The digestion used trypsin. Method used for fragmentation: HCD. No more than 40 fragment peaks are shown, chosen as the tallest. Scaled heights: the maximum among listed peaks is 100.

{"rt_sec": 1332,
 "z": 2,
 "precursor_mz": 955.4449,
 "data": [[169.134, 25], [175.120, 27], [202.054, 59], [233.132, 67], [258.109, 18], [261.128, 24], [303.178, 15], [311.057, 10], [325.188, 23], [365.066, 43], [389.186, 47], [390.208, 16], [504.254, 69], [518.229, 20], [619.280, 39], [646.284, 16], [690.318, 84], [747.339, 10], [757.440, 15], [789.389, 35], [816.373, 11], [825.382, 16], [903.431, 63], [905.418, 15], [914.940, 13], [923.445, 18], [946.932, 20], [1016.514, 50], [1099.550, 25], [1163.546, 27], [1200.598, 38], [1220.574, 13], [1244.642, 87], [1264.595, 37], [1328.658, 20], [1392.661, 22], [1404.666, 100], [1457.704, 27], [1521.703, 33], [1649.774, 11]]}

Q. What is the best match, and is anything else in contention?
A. M(ox)IQEQTM(ox)LNVADNSGAR, 0.99

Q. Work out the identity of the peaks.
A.
- 690.318: y7
- 504.254: y5
- 233.132: a2
- 903.431: y9
- 1016.514: y10
- 389.186: b3
- 619.280: y6
- 1200.598: y12-CH4SO
- 1264.595: y12
- 789.389: y8
- 1521.703: y14
- 1163.546: y11
- 1457.704: y14-CH4SO
- 175.120: y1
- 1099.550: y11-CH4SO
- 261.128: b2
- 325.188: b3-CH4SO
- 1392.661: y13
- 1328.658: y13-CH4SO
- 518.229: b4
- 946.932: precursor-NH3 2+
- 258.109: int(QE)
- 923.445: precursor-CH4SO 2+
- 825.382: y15 2+
- 390.208: y4
- 646.284: b5
- 303.178: y3
- 1220.574: b10
- 816.373: y15-H2O 2+
- 1649.774: y15
- 747.339: b6

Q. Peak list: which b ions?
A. b2, b3, b4, b5, b6 and b10.

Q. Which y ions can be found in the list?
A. y1, y3, y4, y5, y6, y7, y8, y9, y10, y11, y12, y13, y14 and y15.

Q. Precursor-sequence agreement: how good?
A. Since the calculated m/z is 955.4408, the error works out to +4.3 ppm.

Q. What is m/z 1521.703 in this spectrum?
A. The ion y14 accounts for m/z 1521.703: the last 14 residues (EQTMLNVADNSGAR), charge 1+.